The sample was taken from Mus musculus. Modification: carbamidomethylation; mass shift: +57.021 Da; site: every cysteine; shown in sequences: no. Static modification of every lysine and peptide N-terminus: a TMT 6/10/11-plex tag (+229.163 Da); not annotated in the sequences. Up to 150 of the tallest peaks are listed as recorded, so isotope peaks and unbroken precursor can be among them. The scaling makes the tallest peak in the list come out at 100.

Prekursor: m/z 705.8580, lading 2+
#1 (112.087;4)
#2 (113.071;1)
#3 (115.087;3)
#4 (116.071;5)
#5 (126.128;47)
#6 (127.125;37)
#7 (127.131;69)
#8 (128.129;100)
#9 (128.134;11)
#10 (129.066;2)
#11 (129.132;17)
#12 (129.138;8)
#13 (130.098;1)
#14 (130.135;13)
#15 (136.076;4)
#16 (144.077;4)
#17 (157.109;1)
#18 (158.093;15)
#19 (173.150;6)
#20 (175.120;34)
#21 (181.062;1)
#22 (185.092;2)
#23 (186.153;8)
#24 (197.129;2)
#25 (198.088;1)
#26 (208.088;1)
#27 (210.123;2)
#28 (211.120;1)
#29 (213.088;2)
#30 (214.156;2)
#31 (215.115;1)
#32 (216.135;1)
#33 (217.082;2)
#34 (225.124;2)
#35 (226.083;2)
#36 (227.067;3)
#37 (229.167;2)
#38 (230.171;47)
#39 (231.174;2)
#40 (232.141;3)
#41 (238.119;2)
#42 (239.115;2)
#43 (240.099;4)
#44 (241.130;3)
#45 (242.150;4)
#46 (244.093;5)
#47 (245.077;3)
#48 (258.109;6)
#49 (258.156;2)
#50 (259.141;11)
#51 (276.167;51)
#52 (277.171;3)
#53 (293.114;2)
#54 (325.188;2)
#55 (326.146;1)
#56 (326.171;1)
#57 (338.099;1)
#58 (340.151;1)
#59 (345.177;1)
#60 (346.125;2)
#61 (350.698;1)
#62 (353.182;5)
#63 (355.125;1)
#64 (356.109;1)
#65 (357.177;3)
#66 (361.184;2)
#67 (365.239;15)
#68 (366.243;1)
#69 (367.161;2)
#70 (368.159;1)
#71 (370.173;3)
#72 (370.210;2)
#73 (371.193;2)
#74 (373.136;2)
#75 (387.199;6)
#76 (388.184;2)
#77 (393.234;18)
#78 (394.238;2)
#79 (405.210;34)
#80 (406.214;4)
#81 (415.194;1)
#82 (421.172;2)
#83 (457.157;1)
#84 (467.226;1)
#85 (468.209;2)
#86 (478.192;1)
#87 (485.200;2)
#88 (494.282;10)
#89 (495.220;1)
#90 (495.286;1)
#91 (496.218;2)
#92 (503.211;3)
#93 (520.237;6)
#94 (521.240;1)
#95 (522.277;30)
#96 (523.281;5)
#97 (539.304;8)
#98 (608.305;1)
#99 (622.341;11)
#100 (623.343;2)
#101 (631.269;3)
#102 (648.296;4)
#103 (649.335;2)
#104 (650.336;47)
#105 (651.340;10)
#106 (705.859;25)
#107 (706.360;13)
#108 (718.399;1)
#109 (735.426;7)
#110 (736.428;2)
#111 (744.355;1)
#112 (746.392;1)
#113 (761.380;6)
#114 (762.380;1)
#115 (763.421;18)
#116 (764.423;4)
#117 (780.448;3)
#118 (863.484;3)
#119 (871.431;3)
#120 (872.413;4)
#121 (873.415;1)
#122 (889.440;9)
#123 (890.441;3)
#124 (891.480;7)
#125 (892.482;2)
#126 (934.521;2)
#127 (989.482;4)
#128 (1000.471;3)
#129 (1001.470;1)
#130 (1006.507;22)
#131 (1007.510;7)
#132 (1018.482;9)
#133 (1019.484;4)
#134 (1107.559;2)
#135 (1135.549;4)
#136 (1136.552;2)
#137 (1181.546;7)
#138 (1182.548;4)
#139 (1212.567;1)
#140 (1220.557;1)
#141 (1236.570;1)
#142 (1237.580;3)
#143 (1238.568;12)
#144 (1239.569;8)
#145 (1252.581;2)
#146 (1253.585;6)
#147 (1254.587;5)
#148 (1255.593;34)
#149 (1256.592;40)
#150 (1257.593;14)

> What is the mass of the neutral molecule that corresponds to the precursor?
1409.701 Da; that is (m/z − 1.00728) times 2.

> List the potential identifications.
  YEQLQN[Deamidated]ETR	99%

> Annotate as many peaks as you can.
mz,ion
175.12,y1+
276.17,y2+
405.21,y3+
520.24,y4+
648.30,y5+
761.38,y6+
889.44,y7+
1018.48,y8+
393.23,b1+
522.28,b2+
650.34,b3+
763.42,b4+
891.48,b5+
1006.51,b6+
1135.55,b7+
157.11,y1-H2O+
158.09,y1-NH3+
258.16,y2-H2O+
259.14,y2-NH3+
387.20,y3-H2O+
388.18,y3-NH3+
503.21,y4-NH3+
631.27,y5-NH3+
744.36,y6-NH3+
871.43,y7-H2O+
872.41,y7-NH3+
1000.47,y8-H2O+
746.39,b4-NH3+
989.48,b6-NH3+
365.24,a1+
494.28,a2+
622.34,a3+
735.43,a4+
863.48,a5+
1107.56,a7+
705.86,prec++
214.16,internal QL-CO
217.08,internal N[Deamidated]E-CO
227.07,internal N[Deamidated]E-H2O
240.10,internal EQ-H2O
242.15,internal QL
244.09,internal QN[Deamidated]
245.08,internal N[Deamidated]E
258.11,internal EQ
346.13,internal N[Deamidated]ET
353.18,internal EQL-H2O
355.13,internal QN[Deamidated]E-H2O
357.18,internal LQN[Deamidated]
370.21,internal QLQ
371.19,internal EQL
373.14,internal QN[Deamidated]E
112.09,imm R-NH3
136.08,imm Y
230.17,intact tag
126.13,reporter ion
127.13,reporter ion
127.13,reporter ion
128.13,reporter ion
128.13,reporter ion
129.13,reporter ion
129.14,reporter ion
130.14,reporter ion
231.17,intact tag isotope
277.17,y2+ isotope
366.24,a1+ isotope
394.24,b1+ isotope
406.21,y3+ isotope
495.29,a2+ isotope
521.24,y4+ isotope
523.28,b2+ isotope
623.34,a3+ isotope
651.34,b3+ isotope
706.36,prec++ isotope
736.43,a4+ isotope
762.38,y6+ isotope
764.42,b4+ isotope
873.42,y7-NH3+ isotope
890.44,y7+ isotope
892.48,b5+ isotope
1001.47,y8-H2O+ isotope
1007.51,b6+ isotope
1019.48,y8+ isotope
1136.55,b7+ isotope

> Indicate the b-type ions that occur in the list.
b1, b2, b3, b4, b5, b6 and b7.

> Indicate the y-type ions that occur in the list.
y1, y2, y3, y4, y5, y6, y7 and y8.

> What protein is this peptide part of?
Lysosomal acid phosphatase (Acp2, P24638), residues 162 to 170.